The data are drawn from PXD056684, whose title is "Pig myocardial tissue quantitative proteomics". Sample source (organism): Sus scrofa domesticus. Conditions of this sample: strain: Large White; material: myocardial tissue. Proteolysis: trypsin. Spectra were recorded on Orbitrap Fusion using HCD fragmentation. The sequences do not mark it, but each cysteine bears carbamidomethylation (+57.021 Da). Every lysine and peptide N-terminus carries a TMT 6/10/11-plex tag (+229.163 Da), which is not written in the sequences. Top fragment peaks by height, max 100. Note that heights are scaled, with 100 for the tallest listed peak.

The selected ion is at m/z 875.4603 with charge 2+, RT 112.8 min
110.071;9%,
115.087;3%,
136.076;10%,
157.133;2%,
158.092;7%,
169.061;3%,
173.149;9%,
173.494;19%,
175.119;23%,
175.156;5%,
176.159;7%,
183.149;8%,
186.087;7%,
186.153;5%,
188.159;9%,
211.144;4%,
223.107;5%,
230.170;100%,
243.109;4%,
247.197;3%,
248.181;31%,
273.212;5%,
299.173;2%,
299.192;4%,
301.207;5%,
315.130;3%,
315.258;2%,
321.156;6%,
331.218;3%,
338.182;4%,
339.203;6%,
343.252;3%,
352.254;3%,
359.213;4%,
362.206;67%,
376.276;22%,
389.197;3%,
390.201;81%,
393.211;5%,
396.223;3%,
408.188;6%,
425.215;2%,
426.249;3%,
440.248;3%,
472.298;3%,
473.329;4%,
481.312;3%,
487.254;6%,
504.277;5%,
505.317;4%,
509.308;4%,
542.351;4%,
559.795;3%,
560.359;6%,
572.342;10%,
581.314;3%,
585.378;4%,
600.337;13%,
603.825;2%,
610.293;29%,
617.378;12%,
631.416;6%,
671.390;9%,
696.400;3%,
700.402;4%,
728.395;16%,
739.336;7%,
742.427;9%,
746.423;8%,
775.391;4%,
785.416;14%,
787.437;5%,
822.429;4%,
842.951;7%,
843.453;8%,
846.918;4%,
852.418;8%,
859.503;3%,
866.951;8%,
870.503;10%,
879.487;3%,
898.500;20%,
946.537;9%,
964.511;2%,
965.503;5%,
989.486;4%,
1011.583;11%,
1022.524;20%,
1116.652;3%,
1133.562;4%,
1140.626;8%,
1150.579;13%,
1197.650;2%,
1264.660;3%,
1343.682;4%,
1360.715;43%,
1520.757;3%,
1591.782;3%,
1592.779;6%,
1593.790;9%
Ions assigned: immonium Y at 136.076 | y1-17 at 158.092 | y1 at 175.119 | internal PI-28 at 183.149 | internal QG at 186.087 | internal PI at 211.144 | cleaved tag at 230.170 | internal IQG at 299.173 | internal EGQ at 315.130 | y2-17 at 321.156 | y2 at 338.182 | internal PIQ at 339.203 | a1 at 362.206 | b1 at 390.201 | internal PIQG at 396.223 | y3-17 at 408.188 | y3 at 425.215 | b2 at 487.254 | internal PIQGL at 509.308 | a3 at 572.342 | b3 at 600.337 | y5 at 610.293 | a4 at 700.402 | b4 at 728.395 | y6 at 739.336 | b5 at 785.416 | y7 at 852.418 | prec-17^2+ at 866.951 | a6 at 870.503 | b6 at 898.500 | y8 at 965.503 | b7 at 1011.583 | y9 at 1022.524 | y10-17 at 1133.562 | b8 at 1140.626 | y10 at 1150.579 | b9 at 1197.650 | y12-17 at 1343.682 | y12 at 1360.715
Sequence: CPIQGLIEGQSYR
Conf.: 99%
Runners-up: none
Formula: C73[13C]4H125N20[15N]O23S
Monoisotopic mass: 1748.9082 Da
Matched intensity: 63%
Bond coverage: 12 of 12
Residues the ladder does not order: none